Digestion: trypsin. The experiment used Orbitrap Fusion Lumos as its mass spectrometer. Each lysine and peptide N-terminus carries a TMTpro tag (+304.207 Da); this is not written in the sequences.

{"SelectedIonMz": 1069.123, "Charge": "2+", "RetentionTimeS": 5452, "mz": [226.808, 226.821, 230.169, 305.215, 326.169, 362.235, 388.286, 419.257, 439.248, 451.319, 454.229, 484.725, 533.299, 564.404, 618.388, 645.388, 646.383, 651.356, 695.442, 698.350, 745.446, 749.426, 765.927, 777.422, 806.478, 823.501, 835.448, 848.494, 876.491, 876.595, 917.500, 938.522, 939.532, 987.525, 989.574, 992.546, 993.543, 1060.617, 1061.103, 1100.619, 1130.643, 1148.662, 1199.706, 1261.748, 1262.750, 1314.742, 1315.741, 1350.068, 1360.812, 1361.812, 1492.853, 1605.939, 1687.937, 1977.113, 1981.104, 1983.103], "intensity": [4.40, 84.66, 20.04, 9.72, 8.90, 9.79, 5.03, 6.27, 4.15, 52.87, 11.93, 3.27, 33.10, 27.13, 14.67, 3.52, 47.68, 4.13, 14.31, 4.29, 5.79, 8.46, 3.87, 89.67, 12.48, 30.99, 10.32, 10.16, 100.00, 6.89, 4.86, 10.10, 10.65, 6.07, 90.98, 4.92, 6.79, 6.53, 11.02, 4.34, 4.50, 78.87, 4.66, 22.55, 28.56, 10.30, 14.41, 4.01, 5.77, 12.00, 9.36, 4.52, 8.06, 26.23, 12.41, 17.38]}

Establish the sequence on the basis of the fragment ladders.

Precursor neutral mass is 2136.231 Da (m/z 1069.123, charge state 2+).

y ions, from the C-terminus, starting at water plus a proton (19.018):
y1 451.319: +432.301 = K(+304.21)
y2 564.404: +113.085 = L/I
y3 695.442: +131.038 = M
y4 823.501: +128.059 = Q
y5 938.522: +115.021 = D
y7 1148.662: +210.140 = maybe L/I + P; order not shown
y8 1261.748: +113.086 = L/I
y9 1360.812: +99.064 = V
Interval from the last y ion to the full peptide (MH+): 776.43 = an unresolved gap

b ladder, read from the N-terminal end, beginning with a proton (1.007):
b1 362.235: +361.228 = G with the terminal +304.21
b2 419.257: +57.022 = G
b3 533.299: +114.042 = N
b4 646.383: +113.084 = L/I
b5 777.422: +131.039 = M
b6 876.491: +99.069 = V
b7 989.574: +113.083 = L/I
b9 1199.706: +210.132 = maybe L/I + P; order not shown
b10 1314.742: +115.036 = D

Sequence with mass gaps: GGNLMVL<210.132>DQMLK. L is written for L/I.

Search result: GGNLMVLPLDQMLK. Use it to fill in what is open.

The gap of 210.132 is PL, calculated 210.137.
The peptide's calculated mass is 2136.230 Da.

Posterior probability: 99%
Labelled peaks: 876.491 b6 | 989.574 b7 | 777.422 b5 | 1148.662 y7 | 451.319 y1 | 646.383 b4 | 533.299 b3 | 823.501 y4 | 1262.750 y8 M+1 | 564.404 y2 | 1261.748 y8 | 618.388 a4 | 1315.741 b10 M+1 | 695.442 y3 | 806.478 y4-NH3 | 454.229 int. PLDQ | 939.532 y5 M+1 | 1314.742 b10 | 848.494 a6 | 938.522 y5 | 362.235 b1 | 305.215 cleaved tag | 326.169 int. PLD | 749.426 a5 | 419.257 b2 | 1360.812 y9 | 1199.706 b9 | 1130.643 y7-H2O | 698.350 int. PLDQML